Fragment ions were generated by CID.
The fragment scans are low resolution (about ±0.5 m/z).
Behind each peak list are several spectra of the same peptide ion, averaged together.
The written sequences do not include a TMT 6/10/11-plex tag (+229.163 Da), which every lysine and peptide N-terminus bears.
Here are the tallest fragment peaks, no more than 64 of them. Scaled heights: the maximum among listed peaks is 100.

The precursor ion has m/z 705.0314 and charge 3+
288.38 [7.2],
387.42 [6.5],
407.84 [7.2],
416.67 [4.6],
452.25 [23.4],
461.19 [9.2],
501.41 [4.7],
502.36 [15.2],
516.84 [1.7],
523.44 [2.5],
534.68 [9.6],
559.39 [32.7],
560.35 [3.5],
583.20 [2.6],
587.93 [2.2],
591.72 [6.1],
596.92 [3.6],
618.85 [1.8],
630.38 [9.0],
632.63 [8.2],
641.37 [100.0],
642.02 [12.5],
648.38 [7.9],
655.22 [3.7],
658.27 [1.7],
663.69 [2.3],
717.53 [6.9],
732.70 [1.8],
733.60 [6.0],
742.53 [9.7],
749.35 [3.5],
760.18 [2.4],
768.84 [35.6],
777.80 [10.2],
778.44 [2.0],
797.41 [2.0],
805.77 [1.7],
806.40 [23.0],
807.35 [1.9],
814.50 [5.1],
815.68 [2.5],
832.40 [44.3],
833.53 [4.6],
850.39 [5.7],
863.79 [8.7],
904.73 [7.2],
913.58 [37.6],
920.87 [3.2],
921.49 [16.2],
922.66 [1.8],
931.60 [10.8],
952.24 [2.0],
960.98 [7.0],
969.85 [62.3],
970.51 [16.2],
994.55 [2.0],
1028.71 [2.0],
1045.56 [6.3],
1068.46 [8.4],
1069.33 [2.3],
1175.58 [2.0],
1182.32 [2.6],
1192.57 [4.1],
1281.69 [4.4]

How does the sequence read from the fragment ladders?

The precursor at m/z 705.0314 with charge 3+ has a neutral mass of 2112.072 Da.

Starting from water plus a proton (19.018), the y series reads from the C-terminus:
y? 387.42: +368.40 = a gap of unknown composition
y? 502.36: +114.94 = D
y? 559.39: +57.03 = G
y? 630.38: +70.99 = A
y? 717.53: +87.15 = S
y? 832.40: +114.87 = D
y? 931.60: +99.20 = V
y? 1045.56: +113.96 = N
y? 1192.57: +147.01 = F
Last y ion to whole peptide (MH+): 920.51 = a gap of unknown composition

b series (read from the N-terminus; start 1.007, a proton):
b? 501.41: +500.40 = a gap (could be D + R, after taking off the terminal +229.16, in either order)
b? 648.38: +146.97 = a mass that would fit F, or M(+15.99)
b? 749.35: +100.97 = T
b? 850.39: +101.04 = T
b? 921.49: +71.10 = A
b? 1068.46: +146.97 = F
b? 1281.69: +213.23 = a gap (could be G + R, or N + V, in either order)

Result: <gap 500.40><gap 146.97>TTAFNVDSAGD<gap 368.40>, incomplete where a mass is shown.

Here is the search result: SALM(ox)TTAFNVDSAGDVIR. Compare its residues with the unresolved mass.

- (tmt)-SAL: calculated 500.316, observed 500.40
- M(ox): calculated 147.035, observed 146.97
- VIR: calculated 368.254, observed 368.40
Calculated mass 2112.072 Da; observed 2112.072 Da.

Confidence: 0.99
Fragment annotation: 387.42 y3 | 461.19 b7²⁺ | 501.41 b3 | 502.36 y4 | 523.44 y10²⁺ | 559.39 y5 | 560.35 y5 M+1 | 587.93 y11-H2O²⁺ | 596.92 y11²⁺ | 630.38 y6 | 632.63 y12²⁺ or b10-H2O²⁺ | 641.37 b10²⁺ | 648.38 b4 | 717.53 y7 | 742.53 b12²⁺ | 749.35 b5 | 768.84 b13-H2O²⁺ | 777.80 b13²⁺ | 797.41 b14-H2O²⁺ | 806.40 b14²⁺ | 814.50 y8-H2O | 815.68 y8-H2O M+1 | 832.40 y8 | 833.53 y8 M+1 | 850.39 b6 | 863.79 y16²⁺ or b15²⁺ | 913.58 b16²⁺ | 921.49 b7 | 922.66 b7 M+1 | 931.60 y9 | 960.98 b17-H2O²⁺ | 969.85 b17²⁺ | 1045.56 y10 | 1068.46 b8 | 1069.33 b8 M+1 | 1192.57 y11 | 1281.69 b10